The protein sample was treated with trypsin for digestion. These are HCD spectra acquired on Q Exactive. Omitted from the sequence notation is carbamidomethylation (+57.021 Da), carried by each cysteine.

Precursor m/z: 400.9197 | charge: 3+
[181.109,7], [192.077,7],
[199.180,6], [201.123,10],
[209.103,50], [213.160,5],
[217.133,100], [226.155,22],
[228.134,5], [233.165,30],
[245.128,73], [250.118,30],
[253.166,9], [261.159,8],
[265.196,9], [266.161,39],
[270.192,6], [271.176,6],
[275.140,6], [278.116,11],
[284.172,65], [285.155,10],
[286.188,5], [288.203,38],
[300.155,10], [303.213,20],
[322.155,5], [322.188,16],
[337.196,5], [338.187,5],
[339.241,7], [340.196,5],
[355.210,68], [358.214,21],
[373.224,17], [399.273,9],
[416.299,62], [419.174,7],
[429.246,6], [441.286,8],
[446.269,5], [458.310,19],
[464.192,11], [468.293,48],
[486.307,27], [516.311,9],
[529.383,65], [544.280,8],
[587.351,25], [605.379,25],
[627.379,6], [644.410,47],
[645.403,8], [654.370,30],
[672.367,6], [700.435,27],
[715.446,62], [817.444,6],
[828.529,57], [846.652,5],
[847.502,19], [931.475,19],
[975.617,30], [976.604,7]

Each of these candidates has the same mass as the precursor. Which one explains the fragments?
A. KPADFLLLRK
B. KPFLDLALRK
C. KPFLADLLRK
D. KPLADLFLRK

It's C: KPFLADLLRK. How many b and y ions does each candidate match? 7 for A, 8 for B, 11 for C and 5 for D.

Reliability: 99%
Peak annotations:
ion	m/z
y2	303.21
y3	416.30
y4	529.38
y4++	265.20
y5	644.41
y6	715.45
y7	828.53
b2	226.16
b3	373.22
b4	486.31
b6	672.37
y2-NH3	286.19
y3-NH3	399.27
y5-NH3	627.38
b3-H2O	355.21
b4-H2O	468.29
a4	458.31
internal PF-CO	217.13
internal FL-CO	233.17
internal PF	245.13
internal FL	261.16
internal LR	270.19
internal LAD	300.16
internal PFL	358.21
internal PFLA	429.25
internal PFLAD	544.28